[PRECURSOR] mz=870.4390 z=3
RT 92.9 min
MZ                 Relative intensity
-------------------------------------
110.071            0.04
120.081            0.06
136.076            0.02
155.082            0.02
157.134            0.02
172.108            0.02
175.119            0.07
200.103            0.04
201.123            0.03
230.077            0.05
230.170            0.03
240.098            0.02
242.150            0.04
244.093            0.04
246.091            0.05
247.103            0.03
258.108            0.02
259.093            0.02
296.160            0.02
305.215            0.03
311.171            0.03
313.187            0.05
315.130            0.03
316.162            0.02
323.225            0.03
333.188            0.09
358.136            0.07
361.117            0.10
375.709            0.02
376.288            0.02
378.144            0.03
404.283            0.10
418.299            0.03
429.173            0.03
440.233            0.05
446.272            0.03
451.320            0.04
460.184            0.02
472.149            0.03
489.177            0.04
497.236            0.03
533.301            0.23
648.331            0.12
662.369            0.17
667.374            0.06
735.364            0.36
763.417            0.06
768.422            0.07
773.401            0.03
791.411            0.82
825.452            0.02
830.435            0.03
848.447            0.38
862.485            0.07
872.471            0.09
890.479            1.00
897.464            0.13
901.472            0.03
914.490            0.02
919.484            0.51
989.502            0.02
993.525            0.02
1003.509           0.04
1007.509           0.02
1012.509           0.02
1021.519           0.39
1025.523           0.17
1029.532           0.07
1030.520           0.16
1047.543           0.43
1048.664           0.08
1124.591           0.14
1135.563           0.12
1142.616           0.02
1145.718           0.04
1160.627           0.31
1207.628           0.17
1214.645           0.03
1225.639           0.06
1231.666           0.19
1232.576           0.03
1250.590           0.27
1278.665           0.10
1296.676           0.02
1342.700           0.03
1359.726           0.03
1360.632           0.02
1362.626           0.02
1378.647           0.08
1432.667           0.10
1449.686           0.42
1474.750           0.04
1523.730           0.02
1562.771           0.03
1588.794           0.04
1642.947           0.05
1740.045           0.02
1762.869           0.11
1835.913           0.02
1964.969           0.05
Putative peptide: (+304.21)-VEEEVMNDQALQALSDSLGTR - 99%
Chemical formula: C102[13C]7H182N28[15N]2O41S; Monoisotopic mass: 2608.2975 Da; Precursor error: -0.9 ppm; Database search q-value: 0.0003; Protein's organism: Rattus norvegicus; Observed mass: 2608.295 Da; Stretches of unproven order: G19-T20
What each peak is: 172.108 -> internal QA-CO; 175.119 -> y1; 200.103 -> internal QA; 201.123 -> internal LS; 230.077 -> internal ND; 242.150 -> internal LQ; 244.093 -> internal DQ; 246.091 -> internal MN; 259.093 -> internal EE; 305.215 -> whole tag; 313.187 -> internal QAL; 315.130 -> internal DQA; 316.162 -> y3-NH3; 333.188 -> y3; 358.136 -> internal NDQ; 361.117 -> internal MND; 376.288 -> a1; 404.283 -> b1; 429.173 -> internal NDQA; 446.272 -> y4; 460.184 -> internal VMND; 489.177 -> internal MNDQ; 533.301 -> y5; 648.331 -> y6; 662.369 -> b3; 735.364 -> y7; 763.417 -> a4; 773.401 -> b4-H2O; 791.411 -> b4; 830.435 -> y8-H2O; 848.447 -> y8; 862.485 -> a5; 872.471 -> b5-H2O; 890.479 -> b5; 901.472 -> y9-H2O; 919.484 -> y9; 993.525 -> a6; 1003.509 -> b6-H2O; 1021.519 -> b6; 1029.532 -> y10-H2O; 1030.520 -> y10-NH3; 1047.543 -> y10; 1135.563 -> b7; 1142.616 -> y11-H2O; 1160.627 -> y11; 1214.645 -> y12-NH3; 1231.666 -> y12; 1232.576 -> b8-H2O; 1250.590 -> b8; 1342.700 -> y13-NH3; 1359.726 -> y13; 1360.632 -> b9-H2O; 1378.647 -> b9; 1432.667 -> b10-NH3; 1449.686 -> b10; 1474.750 -> y14; 1562.771 -> b11; 1588.794 -> y15

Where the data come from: Sample organism: Rattus norvegicus. Recorded for this sample: material: hippocampus; time: young adult (8 weeks old at start); tmt mix: ethanol gavage and water gavage rats; fraction: 15. The protease here was trypsin. The peptides were measured on Q Exactive HF.